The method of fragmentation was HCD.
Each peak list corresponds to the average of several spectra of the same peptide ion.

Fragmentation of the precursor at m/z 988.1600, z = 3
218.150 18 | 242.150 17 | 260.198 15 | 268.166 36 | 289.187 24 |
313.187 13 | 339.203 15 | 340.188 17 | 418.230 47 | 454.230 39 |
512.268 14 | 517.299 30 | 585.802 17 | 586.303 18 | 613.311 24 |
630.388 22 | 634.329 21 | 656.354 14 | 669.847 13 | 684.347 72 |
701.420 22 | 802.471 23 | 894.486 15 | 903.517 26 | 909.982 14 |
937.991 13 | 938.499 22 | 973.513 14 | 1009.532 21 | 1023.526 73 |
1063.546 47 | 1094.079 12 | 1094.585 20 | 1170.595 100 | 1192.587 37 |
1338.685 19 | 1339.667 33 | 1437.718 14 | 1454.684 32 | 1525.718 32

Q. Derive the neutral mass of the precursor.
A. 2961.458 Da. Working: subtract the proton mass 1.00728 from the m/z, then multiply by 3.

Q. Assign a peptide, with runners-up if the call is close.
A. GASLHFAPLEFPAVADFEC[+57.0215]TTALVEAAK
Chance of being right: 99%

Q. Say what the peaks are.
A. 218.150 -> y2 | 242.150 -> AVA internal | 268.166 -> PAV internal | 289.187 -> y3 | 339.203 -> PAVA internal | 340.188 -> PLE internal | 418.230 -> y4 | 454.230 -> PAVAD internal | 512.268 -> b10²⁺ | 517.299 -> y5 | 585.802 -> b11²⁺ | 586.303 -> b11²⁺ 13C | 613.311 -> b6 | 630.388 -> y6 | 634.329 -> b12²⁺ | 656.354 -> a7 | 669.847 -> b13²⁺ | 684.347 -> b7 | 701.420 -> y7 | 802.471 -> y8 | 894.486 -> b9 | 903.517 -> y9 | 1023.526 -> b10 | 1063.546 -> y10 | 1170.595 -> b11 | 1192.587 -> y11 | 1338.685 -> b13 | 1339.667 -> y12 | 1454.684 -> y13 | 1525.718 -> y14

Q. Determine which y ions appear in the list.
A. y2, y3, y4, y5, y6, y7, y8, y9, y10, y11, y12, y13 and y14.

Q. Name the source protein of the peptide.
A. Uridine phosphorylase (udp, P12758), residues 118 to 145.